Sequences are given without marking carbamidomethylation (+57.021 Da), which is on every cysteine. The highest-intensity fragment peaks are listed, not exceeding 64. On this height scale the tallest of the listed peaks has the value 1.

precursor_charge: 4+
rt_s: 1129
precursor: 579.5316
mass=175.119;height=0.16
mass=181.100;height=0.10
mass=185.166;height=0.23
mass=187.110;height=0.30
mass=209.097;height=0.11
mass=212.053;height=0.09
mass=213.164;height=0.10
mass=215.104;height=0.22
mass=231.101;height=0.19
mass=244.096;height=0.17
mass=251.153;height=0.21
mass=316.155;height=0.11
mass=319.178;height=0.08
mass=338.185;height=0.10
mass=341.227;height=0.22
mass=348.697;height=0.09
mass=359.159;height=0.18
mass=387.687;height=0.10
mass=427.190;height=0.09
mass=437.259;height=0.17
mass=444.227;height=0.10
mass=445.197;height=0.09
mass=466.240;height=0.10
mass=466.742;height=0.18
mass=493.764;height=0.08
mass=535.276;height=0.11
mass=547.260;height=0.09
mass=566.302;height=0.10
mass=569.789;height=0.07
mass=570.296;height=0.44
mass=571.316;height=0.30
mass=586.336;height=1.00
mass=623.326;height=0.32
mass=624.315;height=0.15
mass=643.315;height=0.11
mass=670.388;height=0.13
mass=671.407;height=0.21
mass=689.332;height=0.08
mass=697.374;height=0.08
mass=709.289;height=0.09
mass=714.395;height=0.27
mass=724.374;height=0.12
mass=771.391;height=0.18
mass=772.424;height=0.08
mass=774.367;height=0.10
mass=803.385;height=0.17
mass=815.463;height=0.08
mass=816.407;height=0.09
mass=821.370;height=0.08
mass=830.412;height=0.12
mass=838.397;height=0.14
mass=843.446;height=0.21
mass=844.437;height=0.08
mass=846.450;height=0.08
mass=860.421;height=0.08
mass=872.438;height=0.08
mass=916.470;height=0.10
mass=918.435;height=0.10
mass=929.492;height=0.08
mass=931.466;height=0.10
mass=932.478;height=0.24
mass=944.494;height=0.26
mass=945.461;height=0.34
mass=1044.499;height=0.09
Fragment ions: 175.119: y1 +R, 338.185: y2 +Y, 437.259: y3 +V, 566.302: y4 +E, 623.326: y5 +G, 724.374: y6 +T, 771.391: y13 2+, 251.153: b2 +LH, 774.367: b7, 387.687: b7 2+, 444.227: b8 2+ +I, 493.764: b9 2+ +V, 624.315: b11 2+ +TC, 535.276: b10-H2O 2+, 838.397: b15-NH3 2+
Best hit: LHEAEGHIVTCETNTGEVYR [0.99]
Modified residues: only the fixed ones
Elemental formula: C97H151N29O35S
Precursor error: +14.0 ppm
Share of listed intensity explained: 21%
Cleavages seen: 11 of 19
Precursor neutral mass: 2314.097 Da
Peptide ends: one end was not made by the enzyme
Order not shown by the fragments: L1-H2, E3-H7, T10-C11, E12-N14

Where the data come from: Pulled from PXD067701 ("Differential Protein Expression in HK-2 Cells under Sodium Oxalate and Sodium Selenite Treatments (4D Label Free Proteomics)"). Organism(s): Homo sapiens. Sample conditions: strain: HK-2; material: cells. Protease: trypsin. Spectra from Q Exactive, fragmentation method HCD.